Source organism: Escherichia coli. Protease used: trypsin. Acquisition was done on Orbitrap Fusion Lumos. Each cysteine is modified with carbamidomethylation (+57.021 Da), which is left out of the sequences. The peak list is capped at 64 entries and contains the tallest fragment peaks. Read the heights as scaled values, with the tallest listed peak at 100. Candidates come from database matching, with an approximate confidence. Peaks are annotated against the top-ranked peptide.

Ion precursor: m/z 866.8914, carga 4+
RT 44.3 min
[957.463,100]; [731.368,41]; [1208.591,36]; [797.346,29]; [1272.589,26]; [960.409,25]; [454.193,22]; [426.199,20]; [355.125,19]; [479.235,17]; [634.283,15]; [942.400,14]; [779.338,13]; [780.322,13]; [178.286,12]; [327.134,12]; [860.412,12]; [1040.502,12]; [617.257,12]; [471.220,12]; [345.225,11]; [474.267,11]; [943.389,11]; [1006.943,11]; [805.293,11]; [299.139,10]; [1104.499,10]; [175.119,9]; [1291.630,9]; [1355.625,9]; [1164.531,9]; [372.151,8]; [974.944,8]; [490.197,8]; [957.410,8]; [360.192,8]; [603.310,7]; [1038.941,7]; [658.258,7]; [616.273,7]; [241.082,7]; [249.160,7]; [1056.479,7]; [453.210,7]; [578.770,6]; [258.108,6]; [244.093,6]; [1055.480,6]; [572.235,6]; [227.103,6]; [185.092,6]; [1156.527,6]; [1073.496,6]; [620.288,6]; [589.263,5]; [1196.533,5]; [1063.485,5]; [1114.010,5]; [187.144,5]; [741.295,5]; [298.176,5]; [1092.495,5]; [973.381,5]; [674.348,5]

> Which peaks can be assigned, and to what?
| m/z | ion |
|---|---|
| 175.119 | y(1)+ +R |
| 345.225 | y(3)+ +GI |
| 474.267 | y(4)+ +E |
| 603.310 | y(5)+ +E |
| 674.348 | y(6)+ +A |
| 731.368 | y(7)+ +G |
| 860.412 | y(8)+ +E |
| 957.463 | y(9)+ +P |
| 479.235 | y(9)++ |
| 1104.499 | y(10)+ +M(ox) |
| 1272.589 | y(12)+ +PA |
| 1038.941 | y(18)++ |
| 1196.533 | y(21)++ +TTL |
| 258.108 | b(2)+ +QE |
| 372.151 | b(3)+ +N |
| 471.220 | b(4)+ +V |
| 634.283 | b(5)+ +Y |
| 797.346 | b(6)+ +Y |
| 960.409 | b(7)+ +Y |
| 1073.496 | b(8)+ +I |
| 1040.502 | y(10)-CH4SO+ |
| 1208.591 | y(12)-CH4SO+ |
| 1355.625 | y(13)-CH4SO+ |
| 1006.943 | y(18)-CH4SO++ |
| 1164.531 | y(21)-CH4SO++ |
| 241.082 | b(2)-NH3+ |
| 355.125 | b(3)-NH3+ |
| 453.210 | b(4)-H2O+ |
| 454.193 | b(4)-NH3+ |
| 616.273 | b(5)-H2O+ |
| 617.257 | b(5)-NH3+ |
| 779.338 | b(6)-H2O+ |
| 780.322 | b(6)-NH3+ |
| 942.400 | b(7)-H2O+ |
| 943.389 | b(7)-NH3+ |
| 1055.480 | b(8)-H2O+ |
| 1156.527 | b(9)-H2O+ |
| 227.103 | int(PE) |
| 244.093 | int(EN) |
| 299.139 | int(YY-CO) |
| 327.134 | int(YY) |
| 490.197 | int(YYY) |
| 589.263 | int(VYYY) |
| 1056.479 | b(8)-H2O+ 13C |

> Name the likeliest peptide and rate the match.
1) QENVYYYITTLNENYHM(ox)PAM(ox)PEGAEEGIR, probability 99%